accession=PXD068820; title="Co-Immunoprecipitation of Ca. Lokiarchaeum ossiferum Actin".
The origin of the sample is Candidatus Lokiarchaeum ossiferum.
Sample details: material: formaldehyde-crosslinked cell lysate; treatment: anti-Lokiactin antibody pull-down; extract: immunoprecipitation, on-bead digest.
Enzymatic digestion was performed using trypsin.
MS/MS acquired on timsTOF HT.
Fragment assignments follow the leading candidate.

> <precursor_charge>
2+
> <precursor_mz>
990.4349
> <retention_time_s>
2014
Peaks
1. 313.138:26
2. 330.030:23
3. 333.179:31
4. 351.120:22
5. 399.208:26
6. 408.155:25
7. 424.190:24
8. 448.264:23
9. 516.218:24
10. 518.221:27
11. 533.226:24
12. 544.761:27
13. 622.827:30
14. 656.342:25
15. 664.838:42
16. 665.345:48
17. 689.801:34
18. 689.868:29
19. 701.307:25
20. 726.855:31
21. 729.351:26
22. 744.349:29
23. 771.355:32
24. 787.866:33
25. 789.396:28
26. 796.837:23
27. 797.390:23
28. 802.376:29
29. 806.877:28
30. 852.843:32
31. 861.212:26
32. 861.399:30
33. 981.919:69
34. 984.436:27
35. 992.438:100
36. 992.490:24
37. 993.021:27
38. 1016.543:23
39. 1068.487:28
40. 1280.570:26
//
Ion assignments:
  333.179 y3 +DAK
  516.218 b4
  701.307 b6 +GQ
  787.866 y14-H2O^2
  981.919 precursor-NH3^2
Hits:
* MQQQGQAMENMEQIDAK: low, 60%